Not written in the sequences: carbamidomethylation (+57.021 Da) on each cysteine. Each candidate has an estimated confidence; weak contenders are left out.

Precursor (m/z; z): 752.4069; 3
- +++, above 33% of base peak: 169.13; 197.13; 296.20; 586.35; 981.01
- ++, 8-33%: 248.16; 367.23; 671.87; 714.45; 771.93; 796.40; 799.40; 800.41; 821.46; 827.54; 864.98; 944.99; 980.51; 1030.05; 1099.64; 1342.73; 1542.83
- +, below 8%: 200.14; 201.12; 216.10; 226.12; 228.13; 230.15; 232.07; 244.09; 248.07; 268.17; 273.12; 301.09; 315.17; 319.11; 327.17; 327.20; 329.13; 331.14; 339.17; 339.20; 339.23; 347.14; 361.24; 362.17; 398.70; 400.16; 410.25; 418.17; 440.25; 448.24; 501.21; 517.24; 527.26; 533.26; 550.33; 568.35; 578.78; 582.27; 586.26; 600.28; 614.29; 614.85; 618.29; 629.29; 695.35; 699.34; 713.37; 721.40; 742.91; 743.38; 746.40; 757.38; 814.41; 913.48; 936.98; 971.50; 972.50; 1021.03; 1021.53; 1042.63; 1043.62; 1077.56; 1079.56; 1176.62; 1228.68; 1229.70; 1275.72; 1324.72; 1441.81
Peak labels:
169.13	a2+
197.13	b2+
586.35	y5+
296.20	b3+
981.01	y18++ isotope
1030.05	y19++
1342.73	y12+
980.51	y18++
944.99	y17++
771.93	y14++
1099.64	y10+
1542.83	y14+
864.98	y16++
367.23	b4+
714.45	y6+
248.16	y2+
827.54	y7+
821.46	y15++
671.87	y12++
796.40	b8-H2O+
1441.81	y13+
339.20	internal-PQI
721.40	y13++
331.14	internal-VAC
527.26	b5+
1021.53	y19-NH3++
1228.68	y11+
695.35	b7-H2O+
713.37	b7+
814.41	b8+
361.24	y3+
226.12	internal-PQ
550.33	y10++
614.85	y11++
1042.63	y9+
568.35	y5-H2O+
913.48	b9+
315.17	internal-TVN
244.09	internal-NE
746.40	p-H2O+++
418.17	internal-VACS
329.13	internal-CSV-H2O
1079.56	y20++
232.07	internal-AC
1324.72	y12-H2O+
230.15	y2-H2O+
1021.03	y19-H2O++
971.50	y18-H2O++
201.12	internal-VT
248.07	internal-CS
614.29	b6+
273.12	internal-GSQ
440.25	internal-PQIT
347.14	internal-CSV
301.09	internal-ACS-H2O
319.11	internal-ACS
216.10	internal-SQ
Peptide: PVVACSVTVNEGSQLKPQITK
Conf.: 99%
Theoretical neutral mass: 2254.1991 Da | Cleavages seen: 17 of 20 | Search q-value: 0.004 | Measured neutral mass: 2254.199 Da | Order not shown by the fragments: S13-Q14, P17-Q18, T20-K21

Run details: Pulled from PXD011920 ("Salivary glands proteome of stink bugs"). Salivary glands of four mature females per species dissected, sonicated in extraction buffer, centrifuged; reduced, alkylated, 2D Clean-Up Kit, in-solution trypsin digestion; nanoLC-ESI Q Exactive Plus, positive mode. Sample conditions: material: salivary glands (mature females); extract: soluble protein, trypsin digest. Protease for the digest: trypsin. Mass spectrometer: Q Exactive Plus.